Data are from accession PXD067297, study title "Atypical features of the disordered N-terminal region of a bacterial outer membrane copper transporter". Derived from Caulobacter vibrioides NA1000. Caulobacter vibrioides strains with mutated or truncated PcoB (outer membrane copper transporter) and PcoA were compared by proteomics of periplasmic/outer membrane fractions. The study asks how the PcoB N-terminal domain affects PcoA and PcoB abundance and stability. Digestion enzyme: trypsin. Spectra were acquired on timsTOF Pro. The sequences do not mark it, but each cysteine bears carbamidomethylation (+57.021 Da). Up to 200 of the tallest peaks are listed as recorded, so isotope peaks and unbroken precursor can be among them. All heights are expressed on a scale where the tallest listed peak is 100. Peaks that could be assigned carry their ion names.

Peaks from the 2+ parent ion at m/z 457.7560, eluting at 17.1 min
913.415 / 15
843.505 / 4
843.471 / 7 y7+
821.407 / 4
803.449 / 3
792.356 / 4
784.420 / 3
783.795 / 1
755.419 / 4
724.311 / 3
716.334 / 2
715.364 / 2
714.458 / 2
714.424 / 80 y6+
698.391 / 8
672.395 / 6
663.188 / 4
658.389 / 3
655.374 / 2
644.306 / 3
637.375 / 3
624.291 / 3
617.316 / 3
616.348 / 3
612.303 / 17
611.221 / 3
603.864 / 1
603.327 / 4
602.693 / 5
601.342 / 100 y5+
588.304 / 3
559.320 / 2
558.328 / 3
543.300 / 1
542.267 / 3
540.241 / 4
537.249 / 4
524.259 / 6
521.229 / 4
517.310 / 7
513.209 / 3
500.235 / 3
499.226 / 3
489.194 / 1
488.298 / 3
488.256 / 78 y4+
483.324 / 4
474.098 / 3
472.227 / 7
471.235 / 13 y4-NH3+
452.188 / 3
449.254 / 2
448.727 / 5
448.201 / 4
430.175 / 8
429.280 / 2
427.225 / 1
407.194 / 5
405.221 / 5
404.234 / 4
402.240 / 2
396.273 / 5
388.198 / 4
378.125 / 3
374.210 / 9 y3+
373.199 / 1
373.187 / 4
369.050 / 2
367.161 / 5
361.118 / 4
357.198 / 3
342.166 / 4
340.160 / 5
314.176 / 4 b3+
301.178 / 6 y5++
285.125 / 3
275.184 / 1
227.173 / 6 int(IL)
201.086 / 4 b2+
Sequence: AEILNQAR
Confidence: very high, 99%
Modifications: none | Calculated monoisotopic mass: 913.4981 Da | Error: -0.7 ppm | Cleavages seen: 5 of 7 | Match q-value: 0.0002 | Species: Caulobacter vibrioides | Measured neutral mass: 913.497 Da | Residues whose order the peaks leave open: Q6-R8